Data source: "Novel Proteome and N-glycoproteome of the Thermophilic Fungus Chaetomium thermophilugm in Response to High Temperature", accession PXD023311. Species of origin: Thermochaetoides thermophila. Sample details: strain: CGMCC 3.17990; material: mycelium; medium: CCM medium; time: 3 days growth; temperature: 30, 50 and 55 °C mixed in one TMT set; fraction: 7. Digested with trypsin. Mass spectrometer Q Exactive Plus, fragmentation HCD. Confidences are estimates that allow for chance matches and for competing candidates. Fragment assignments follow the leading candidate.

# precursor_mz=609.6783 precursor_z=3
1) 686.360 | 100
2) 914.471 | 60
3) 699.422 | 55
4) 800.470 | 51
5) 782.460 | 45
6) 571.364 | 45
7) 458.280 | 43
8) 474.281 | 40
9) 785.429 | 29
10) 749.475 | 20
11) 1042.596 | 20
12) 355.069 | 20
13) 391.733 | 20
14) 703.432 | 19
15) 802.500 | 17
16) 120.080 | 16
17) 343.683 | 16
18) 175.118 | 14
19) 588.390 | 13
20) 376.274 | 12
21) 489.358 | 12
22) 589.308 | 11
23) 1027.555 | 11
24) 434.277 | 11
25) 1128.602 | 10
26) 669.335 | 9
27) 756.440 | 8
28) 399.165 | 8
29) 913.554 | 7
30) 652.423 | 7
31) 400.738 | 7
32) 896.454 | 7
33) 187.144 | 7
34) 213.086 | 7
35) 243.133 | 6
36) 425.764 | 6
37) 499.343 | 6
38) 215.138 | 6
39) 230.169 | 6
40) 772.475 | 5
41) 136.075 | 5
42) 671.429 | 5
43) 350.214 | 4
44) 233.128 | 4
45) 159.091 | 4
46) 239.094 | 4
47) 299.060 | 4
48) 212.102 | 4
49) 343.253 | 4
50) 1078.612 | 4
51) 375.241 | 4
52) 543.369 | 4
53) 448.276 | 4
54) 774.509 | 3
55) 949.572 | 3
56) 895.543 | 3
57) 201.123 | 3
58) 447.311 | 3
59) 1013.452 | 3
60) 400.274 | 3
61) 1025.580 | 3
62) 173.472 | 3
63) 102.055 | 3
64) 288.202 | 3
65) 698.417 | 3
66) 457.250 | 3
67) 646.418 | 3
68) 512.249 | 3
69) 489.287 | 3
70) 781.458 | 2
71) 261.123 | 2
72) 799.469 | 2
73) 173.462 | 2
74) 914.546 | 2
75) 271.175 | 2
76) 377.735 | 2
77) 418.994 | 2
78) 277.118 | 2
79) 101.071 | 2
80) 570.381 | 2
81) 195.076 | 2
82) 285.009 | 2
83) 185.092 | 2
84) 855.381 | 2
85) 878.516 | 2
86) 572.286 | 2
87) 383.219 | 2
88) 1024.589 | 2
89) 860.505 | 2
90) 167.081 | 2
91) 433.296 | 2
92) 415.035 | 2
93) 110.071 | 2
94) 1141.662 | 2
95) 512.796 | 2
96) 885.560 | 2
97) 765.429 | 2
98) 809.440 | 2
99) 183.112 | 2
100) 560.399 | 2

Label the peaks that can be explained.
686.360 y5, 914.471 y7, 699.422 b4, 800.470 b5, 782.460 b5-H2O, 571.364 b3, 458.280 b2, 474.281 y3, 785.429 y6, 1042.596 b7, 343.683 y5++, 175.118 y1, 589.308 y4, 1027.555 y8, 1128.602 y9, 669.335 y5-NH3, 399.165 int(PDW), 913.554 b6, 896.454 y7-H2O, 187.144 int(TI-CO), 213.086 int(PD), 243.133 int(IE), 215.138 int(TI), 230.169 cleaved tag, 772.475 a5, 671.429 a4, 159.091 Imm-W, 343.253 b1, 543.369 a3, 895.543 b6-H2O, 102.055 Imm-E, 288.202 y2, 457.250 y3-NH3, 512.249 int(PDWL), 271.175 y2-NH3, 101.071 Imm-Q, 185.092 int(PD-CO), 572.286 y4-NH3, 1024.589 b7-H2O, 1141.662 b8, 885.560 a6

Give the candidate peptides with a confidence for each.
(tmt)-LDIQTIEVPDWLR, 99%
Probably co-isolated: (tmt)-AVVFGVFEPYLK(tmt) [z=3] - 376.274 y1, 400.274 b2, 489.358 y2, 499.343 b3, 652.423 y3, 703.432 b5, 749.475 y4, 802.500 b6, 878.516 y5, 949.572 b7, 1025.580 y6, 1078.612 b8